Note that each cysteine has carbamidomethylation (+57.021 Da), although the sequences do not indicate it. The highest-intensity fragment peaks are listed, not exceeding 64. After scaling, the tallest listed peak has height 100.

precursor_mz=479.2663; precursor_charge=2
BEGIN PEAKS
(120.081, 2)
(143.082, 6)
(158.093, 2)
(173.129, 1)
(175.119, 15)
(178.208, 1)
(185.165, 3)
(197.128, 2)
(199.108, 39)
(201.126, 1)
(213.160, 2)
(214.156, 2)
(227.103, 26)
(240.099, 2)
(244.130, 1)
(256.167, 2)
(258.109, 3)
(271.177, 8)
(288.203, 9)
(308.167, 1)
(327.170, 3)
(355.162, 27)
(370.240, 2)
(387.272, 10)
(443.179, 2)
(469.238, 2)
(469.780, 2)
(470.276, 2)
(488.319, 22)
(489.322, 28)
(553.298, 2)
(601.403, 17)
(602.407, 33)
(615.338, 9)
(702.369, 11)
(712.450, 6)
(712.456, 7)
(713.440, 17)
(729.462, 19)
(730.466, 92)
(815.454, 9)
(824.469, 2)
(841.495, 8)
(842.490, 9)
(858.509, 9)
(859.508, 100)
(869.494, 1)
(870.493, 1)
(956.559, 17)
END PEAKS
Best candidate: (carb)-VLSPEELK [unlikely, 35%]
Precursor neutral mass: 956.518 Da
Assignments:
  143.08 b1
  256.17 b2
  615.34 y5
  702.37 y6
  815.45 y7

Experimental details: The study's record names Spodoptera frugiperda and Trichoplusia ni. The protease used was trypsin. The peak lists were processed by MaxQuant, which moves fragments of known charge to their 1+ m/z.